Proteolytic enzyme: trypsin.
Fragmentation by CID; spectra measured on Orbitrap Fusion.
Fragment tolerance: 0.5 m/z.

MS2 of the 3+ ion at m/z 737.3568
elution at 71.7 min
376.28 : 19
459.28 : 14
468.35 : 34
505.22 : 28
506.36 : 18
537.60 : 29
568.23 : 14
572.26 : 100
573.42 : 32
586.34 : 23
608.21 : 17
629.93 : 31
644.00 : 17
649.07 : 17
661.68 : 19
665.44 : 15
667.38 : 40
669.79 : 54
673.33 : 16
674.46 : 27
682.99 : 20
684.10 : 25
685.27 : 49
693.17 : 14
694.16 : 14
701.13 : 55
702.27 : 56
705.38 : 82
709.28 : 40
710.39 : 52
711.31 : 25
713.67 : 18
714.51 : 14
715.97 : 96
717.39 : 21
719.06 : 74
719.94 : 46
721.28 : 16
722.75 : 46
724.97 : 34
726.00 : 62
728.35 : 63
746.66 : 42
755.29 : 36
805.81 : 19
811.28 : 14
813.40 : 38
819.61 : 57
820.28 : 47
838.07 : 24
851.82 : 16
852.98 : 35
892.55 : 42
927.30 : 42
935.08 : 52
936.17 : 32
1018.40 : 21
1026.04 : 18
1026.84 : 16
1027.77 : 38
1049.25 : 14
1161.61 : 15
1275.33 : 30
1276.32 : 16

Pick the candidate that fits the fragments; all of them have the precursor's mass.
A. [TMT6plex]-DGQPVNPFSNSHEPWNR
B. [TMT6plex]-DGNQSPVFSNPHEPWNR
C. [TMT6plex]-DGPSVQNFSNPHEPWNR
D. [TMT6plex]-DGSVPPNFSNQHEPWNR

Best fit: C
How many b and y ions does each candidate match? 7 for A, 13 for B, 15 for C and 8 for D.

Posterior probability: 99%
Labelled peaks: y7(2+) 468.35; b8(2+) 537.60; b4-H2O 568.23; y4 572.26; y4 iso1 573.42; b4 586.34; y5-NH3 684.10; b5 685.27; y5 701.13; b12(2+) 755.29; b13(2+) 819.61; y6 838.07; b7 927.30; b16(2+) 1018.40; y8 1049.25; b9 1161.61; b10 1275.33; b10 iso1 1276.32